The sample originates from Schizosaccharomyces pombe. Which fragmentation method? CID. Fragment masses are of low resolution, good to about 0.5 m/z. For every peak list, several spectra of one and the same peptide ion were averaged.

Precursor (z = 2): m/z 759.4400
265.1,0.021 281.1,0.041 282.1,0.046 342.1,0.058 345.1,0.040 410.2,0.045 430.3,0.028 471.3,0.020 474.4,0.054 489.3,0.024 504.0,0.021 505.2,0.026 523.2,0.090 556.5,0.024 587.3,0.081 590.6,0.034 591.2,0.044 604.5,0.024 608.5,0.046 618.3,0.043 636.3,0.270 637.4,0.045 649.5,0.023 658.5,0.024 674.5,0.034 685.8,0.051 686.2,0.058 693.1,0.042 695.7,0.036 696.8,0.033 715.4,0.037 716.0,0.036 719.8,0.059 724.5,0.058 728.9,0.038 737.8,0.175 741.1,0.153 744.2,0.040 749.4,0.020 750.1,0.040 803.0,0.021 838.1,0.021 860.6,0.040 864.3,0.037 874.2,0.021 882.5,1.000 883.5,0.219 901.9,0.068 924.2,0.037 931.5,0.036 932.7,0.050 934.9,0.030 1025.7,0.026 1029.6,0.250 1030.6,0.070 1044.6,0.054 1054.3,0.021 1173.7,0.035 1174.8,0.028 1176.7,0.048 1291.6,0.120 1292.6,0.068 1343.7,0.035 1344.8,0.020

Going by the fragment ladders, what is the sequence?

Neutral mass 1516.865 Da (precursor m/z 759.4400, 2+).

y-ion ladder, read starting at the C-terminus, from H2O plus a proton (19.018):
y? 345.1: +326.1 = possibly Y + Y
y? 587.3: +242.2 = tentatively E + L/I, or K/Q + N, order unknown
y? 882.5: +295.2 = residues not identified by this step
y? 1029.6: +147.1 = F
y? 1176.7: +147.1 = F
y? 1291.6: +114.9 = D
Subtracting the last y ion from MH+: 226.3 = tentatively E + P, or L/I + L/I, order unknown

From a start of one proton (1.007), the b ions read from the N-terminal end:
b? 342.1: +341.1 = residues not identified by this step
b? 489.3: +147.2 = F
b? 636.3: +147.0 = F
b? 931.5: +295.2 = residues not identified by this step
b? 1044.6: +113.1 = L/I
b? 1173.7: +129.1 = E
b? 1343.7: +170.0 = tentatively A + V, or G + L/I, order unknown
The gap from the last b ion to the whole peptide (MH+, less water) is 156.2, which corresponds to R

These steps get as far as [226.3]DFF[295.2]LE[170.0]R, leaving the gaps open. L = Leu or Ile.

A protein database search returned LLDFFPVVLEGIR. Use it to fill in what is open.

The gap of 226.3 is LL, calculated 226.168.
The gap of 295.2 is PVV, calculated 295.190.
The gap of 170.0 is GI, calculated 170.106.
Calculated mass 1516.865 Da; observed 1516.865 Da.

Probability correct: 0.99
Annotated peaks: 342.1 -> b3+, 345.1 -> y3+, 471.3 -> b4-H2O+, 489.3 -> b4+, 587.3 -> y5+, 618.3 -> b5-H2O+, 636.3 -> b5+, 637.4 -> b5+ iso1, 715.4 -> b6-H2O+, 882.5 -> y8+, 883.5 -> y8+ iso1, 931.5 -> b8+, 1029.6 -> y9+, 1030.6 -> y9+ iso1, 1044.6 -> b9+, 1173.7 -> b10+, 1174.8 -> b10+ iso1, 1176.7 -> y10+, 1291.6 -> y11+, 1292.6 -> y11+ iso1, 1343.7 -> b12+, 1344.8 -> b12+ iso1